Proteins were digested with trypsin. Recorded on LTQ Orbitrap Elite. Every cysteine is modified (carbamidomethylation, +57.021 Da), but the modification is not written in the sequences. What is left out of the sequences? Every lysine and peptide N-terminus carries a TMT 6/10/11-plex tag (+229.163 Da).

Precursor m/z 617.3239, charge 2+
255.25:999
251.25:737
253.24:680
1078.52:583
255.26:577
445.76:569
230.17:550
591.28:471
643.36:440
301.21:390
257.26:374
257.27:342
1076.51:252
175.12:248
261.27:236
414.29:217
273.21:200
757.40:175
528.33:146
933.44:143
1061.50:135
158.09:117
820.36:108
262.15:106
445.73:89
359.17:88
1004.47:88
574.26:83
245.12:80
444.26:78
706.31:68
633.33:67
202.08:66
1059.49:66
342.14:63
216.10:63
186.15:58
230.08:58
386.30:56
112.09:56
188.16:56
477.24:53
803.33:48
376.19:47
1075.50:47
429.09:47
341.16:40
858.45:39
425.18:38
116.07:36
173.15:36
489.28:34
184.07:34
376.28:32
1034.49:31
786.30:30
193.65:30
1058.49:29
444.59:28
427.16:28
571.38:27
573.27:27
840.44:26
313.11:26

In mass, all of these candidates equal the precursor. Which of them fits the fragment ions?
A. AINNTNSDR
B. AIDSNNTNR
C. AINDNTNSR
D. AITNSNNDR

Best fit: C

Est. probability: 0.99
Matched peaks: {"Imm-R-NH3": 112.09, "y1-NH3": 158.09, "y1": 175.12, "cleaved tag": 230.17, "y2-NH3": 245.12, "y2": 262.15, "a1": 273.21, "b1": 301.21, "y3-NH3": 359.17, "y3": 376.19, "a2": 386.30, "b2": 414.29, "y4": 477.24, "b3": 528.33, "y5-H2O": 573.27, "y5-NH3": 574.26, "y5": 591.28, "b4": 643.36, "y6": 706.31, "b5": 757.40, "y7-NH3": 803.33, "y7": 820.36, "b6-H2O": 840.44, "b6": 858.45, "y8": 933.44}